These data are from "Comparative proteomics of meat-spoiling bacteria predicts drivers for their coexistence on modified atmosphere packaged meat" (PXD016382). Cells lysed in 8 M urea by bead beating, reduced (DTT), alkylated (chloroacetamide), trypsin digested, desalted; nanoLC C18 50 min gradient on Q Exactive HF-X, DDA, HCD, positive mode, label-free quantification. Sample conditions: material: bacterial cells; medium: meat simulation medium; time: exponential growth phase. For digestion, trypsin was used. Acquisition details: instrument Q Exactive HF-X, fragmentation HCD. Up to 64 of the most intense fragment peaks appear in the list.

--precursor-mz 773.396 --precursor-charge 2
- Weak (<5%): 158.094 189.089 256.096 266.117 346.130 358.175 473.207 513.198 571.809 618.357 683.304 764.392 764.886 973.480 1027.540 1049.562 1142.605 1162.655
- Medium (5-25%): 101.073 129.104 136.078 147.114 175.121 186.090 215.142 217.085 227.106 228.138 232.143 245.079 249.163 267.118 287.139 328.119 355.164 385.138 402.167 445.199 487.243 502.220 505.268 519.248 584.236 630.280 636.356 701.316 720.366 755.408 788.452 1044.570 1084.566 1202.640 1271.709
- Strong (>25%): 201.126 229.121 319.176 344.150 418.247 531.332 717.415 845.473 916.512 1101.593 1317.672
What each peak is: 175.121 -> y1, 232.143 -> y2, 319.176 -> y3, 418.247 -> y4, 531.332 -> y5, 717.415 -> y6, 788.452 -> y7, 845.473 -> y8, 916.512 -> y9, 1044.570 -> y10, 1101.593 -> y11, 1202.640 -> y12, 1317.672 -> y13, 229.121 -> b2, 344.150 -> b3, 445.199 -> b4, 502.220 -> b5, 630.280 -> b6, 701.316 -> b7, 158.094 -> y1-NH3, 1027.540 -> y10-NH3, 1084.566 -> y11-NH3, 683.304 -> b7-H2O, 201.126 -> a2, 764.392 -> parent-H2O++, 764.886 -> parent-NH3++, 186.090 -> internal-GQ, 189.089 -> internal-DT-CO, 217.085 -> internal-DT, 245.079 -> internal-ED, 287.139 -> internal-TGQ, 328.119 -> internal-EDT-H2O, 346.130 -> internal-EDT, 358.175 -> internal-TGQA, 402.167 -> internal-DTGQ, 101.073 -> immonium Q
Possible identities:
- VEDTGQAGAWLVSGR (firm)
Molecular formula: C66H104N20O23
Calculated monoisotopic mass: 1544.7583 Da
Intensity explained: 79%
Measured neutral mass: 1544.777 Da